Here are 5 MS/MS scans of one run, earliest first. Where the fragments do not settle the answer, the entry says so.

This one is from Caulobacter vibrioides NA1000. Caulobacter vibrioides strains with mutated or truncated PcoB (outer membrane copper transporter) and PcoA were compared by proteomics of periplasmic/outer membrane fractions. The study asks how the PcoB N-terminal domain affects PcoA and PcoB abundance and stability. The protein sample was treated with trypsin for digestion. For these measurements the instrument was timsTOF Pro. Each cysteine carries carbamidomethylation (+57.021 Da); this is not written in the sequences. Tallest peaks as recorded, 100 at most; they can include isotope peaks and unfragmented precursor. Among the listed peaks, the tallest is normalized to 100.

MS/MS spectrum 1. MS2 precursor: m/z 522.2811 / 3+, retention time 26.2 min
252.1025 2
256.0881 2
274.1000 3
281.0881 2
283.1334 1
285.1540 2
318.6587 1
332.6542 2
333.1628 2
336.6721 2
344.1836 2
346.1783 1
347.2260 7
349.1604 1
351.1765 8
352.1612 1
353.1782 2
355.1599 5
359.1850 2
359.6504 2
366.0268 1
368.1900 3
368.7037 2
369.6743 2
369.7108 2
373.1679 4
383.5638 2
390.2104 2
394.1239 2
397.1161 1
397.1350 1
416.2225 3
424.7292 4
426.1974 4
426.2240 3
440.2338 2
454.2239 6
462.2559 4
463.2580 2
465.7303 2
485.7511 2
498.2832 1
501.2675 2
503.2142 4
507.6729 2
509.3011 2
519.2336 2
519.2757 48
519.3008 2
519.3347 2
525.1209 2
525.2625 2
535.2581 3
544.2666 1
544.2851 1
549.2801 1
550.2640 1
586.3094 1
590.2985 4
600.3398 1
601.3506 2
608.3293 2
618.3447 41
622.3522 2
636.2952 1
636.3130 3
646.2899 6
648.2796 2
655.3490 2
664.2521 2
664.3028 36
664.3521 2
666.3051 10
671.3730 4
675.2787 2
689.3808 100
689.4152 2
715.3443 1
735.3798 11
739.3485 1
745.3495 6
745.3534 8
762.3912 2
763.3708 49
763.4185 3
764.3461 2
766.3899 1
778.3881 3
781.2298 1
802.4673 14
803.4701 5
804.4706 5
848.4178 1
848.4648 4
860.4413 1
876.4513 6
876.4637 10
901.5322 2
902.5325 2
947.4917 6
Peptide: VNHPSQ(+0.98)VLAVGDTVK
Confidence in the match: good, 95%
Modified residues: deamidation on Q6
Chemical formula: C68H113N19O23
Calculated mass: 1563.8257 Da
Error: -2.7 ppm
Explained intensity: 70%
Assigned peaks:
274.10  int GDT
332.65  b6++
333.16  b3-H2O+
347.23  y3+
349.16  int NHP
351.18  b3+
373.17  int VGDT
462.26  y4+
463.26  y4+ iso1
501.27  y5-H2O+
519.28  y5+
535.26  b5+
618.34  y6+
646.29  b6-H2O+
664.30  b6+
671.37  y7-H2O+
689.38  y7+
735.38  a7+
745.35  b7-H2O+
763.37  b7+
802.47  y8+
803.47  y8+ iso1
804.47  y8+ iso2
848.46  a8+
876.45  b8+
901.53  y9+
902.53  y9+ iso1
947.49  b9+

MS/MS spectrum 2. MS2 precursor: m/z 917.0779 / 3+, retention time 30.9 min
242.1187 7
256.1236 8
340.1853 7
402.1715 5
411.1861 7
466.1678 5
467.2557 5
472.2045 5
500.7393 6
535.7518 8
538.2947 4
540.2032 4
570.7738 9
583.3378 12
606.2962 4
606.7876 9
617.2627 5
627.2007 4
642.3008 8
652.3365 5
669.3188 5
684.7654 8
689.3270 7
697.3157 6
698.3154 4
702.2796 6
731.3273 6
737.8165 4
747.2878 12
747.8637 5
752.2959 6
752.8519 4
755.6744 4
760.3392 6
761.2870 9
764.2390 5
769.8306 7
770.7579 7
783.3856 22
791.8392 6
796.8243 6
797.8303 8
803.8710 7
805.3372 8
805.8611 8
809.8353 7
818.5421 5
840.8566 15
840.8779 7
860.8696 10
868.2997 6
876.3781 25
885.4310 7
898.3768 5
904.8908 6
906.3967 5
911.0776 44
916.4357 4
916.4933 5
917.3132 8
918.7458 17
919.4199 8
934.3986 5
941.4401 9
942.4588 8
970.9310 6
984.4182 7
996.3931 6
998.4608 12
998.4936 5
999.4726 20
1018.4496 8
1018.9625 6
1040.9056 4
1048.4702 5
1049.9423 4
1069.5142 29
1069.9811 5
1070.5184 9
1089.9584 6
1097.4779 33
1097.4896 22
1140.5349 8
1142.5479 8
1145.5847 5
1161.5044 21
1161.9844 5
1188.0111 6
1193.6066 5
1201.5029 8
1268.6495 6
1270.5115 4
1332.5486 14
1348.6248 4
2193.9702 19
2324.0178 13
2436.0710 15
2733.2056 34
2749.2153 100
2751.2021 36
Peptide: VDVNQGTTDVDSPTAAAAGGTMNYVTR with a potassium ion in place of a proton (+37.956 Da) (unlocalised)
Confidence in the match: good, 90%
Assigned peaks:
411.19  b4-NH3+
538.29  y4+
570.77  y11++
606.30  y12++
652.34  y5+
697.32  b7-NH3+
698.32  b7-NH3+ iso1
783.39  y6+
860.87  y17++
911.08  precursor-H2O+++
941.44  y8+
998.46  y9+
1018.45  y20++
1069.51  y10+
1070.52  y10+ iso1
1097.48  y22++
1140.53  y11+
1161.50  y23++
2193.97  y22+
2436.07  y24+
2749.22  precursor+

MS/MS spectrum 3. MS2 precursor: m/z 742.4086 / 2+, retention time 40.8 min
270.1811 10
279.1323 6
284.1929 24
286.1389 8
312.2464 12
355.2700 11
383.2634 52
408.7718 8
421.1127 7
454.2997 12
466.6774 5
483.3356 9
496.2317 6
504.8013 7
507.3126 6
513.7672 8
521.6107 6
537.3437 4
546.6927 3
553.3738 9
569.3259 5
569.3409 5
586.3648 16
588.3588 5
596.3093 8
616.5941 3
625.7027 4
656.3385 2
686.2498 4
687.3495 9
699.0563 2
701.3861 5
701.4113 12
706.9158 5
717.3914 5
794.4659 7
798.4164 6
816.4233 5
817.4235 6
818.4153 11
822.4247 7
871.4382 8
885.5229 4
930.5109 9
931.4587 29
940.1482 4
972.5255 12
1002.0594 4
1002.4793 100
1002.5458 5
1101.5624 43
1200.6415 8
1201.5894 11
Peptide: AVLVVADN(+0.98)DNALLR
Confidence in the match: firm, 98%
Modified residues: deamidation on N8
Chemical formula: C64H110N18O22
Calculated mass: 1482.8042 Da
Error: -1.1 ppm
Explained intensity: 57%
Assigned peaks:
270.18  int VVA
284.19  b3+
286.14  int VAD
355.27  a4+
383.26  b4+
553.37  b6+
569.34  y5-NH3+
586.36  y5+
701.39  y6+
798.42  y7-H2O+
816.42  y7+
931.46  y8+
1002.48  y9+
1101.56  y10+
1200.64  y11+

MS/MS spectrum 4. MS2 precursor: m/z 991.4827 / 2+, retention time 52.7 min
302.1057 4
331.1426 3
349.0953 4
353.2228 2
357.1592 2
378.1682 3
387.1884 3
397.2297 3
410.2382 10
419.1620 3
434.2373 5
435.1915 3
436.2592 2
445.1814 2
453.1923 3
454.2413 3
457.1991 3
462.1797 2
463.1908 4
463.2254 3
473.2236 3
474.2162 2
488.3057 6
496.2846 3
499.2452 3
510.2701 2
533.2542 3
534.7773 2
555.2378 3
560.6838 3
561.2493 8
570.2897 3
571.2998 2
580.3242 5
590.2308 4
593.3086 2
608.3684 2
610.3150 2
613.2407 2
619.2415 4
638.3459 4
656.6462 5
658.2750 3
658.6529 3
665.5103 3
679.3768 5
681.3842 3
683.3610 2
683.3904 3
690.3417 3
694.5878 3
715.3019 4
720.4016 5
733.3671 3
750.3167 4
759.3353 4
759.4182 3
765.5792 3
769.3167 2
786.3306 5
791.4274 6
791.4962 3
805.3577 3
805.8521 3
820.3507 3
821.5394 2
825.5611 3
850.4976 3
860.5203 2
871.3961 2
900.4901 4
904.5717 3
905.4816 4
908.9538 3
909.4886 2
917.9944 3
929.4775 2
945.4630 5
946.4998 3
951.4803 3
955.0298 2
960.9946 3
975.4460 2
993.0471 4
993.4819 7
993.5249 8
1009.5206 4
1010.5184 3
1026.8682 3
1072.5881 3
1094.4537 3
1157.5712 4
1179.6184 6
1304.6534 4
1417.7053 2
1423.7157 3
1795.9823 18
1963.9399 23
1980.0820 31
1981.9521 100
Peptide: IGCMVNGAGLAM(+15.99)ATMDIIK
Confidence in the match: good, 90%
Modified residues: oxidation on M12
Chemical formula: C82H144N22O26S4
Calculated mass: 1980.9505 Da
Error: +0.2 ppm
Explained intensity: 32%
Assigned peaks:
331.14  b3+
462.18  b4+
488.31  y4+
533.25  a5+
561.25  b5+
658.28  b6-NH3+
715.30  b7-NH3+
720.40  y6+
786.33  b8-NH3+
791.43  y7+
1009.52  y9+
1010.52  y9+ iso1
1179.62  y11+
1981.95  precursor+

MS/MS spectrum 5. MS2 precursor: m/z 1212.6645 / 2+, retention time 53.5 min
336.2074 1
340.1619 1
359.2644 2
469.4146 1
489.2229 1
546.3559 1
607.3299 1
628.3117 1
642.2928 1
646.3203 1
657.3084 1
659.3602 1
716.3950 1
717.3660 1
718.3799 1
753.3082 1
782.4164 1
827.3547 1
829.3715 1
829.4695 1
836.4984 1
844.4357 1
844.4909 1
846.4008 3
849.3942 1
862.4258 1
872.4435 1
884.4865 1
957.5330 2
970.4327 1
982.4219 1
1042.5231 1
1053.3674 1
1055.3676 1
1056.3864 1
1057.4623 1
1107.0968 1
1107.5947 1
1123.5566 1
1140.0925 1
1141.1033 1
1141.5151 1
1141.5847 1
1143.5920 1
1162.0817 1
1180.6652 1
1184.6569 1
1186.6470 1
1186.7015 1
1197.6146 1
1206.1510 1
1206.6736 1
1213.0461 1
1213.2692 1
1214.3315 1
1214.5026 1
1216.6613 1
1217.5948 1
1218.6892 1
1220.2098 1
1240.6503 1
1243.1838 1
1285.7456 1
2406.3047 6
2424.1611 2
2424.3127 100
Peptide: LVGQM(+15.99)TAEPVVVQVLQGDNAVLK
Confidence in the match: tentative, 60%
Other candidates: none of these [tentative, 40%]
Assigned peaks:
359.26  y3+
628.31  b6-H2O+
646.32  b6+
659.36  y6+
716.40  y7+
717.37  b7+
829.37  b8-NH3+
844.44  y8+
846.40  b8+
957.53  y9+
1042.52  b10+
1141.58  b11+
1180.67  precursor-CH4SO++
1184.66  y11+
1240.65  b12+
2424.31  precursor+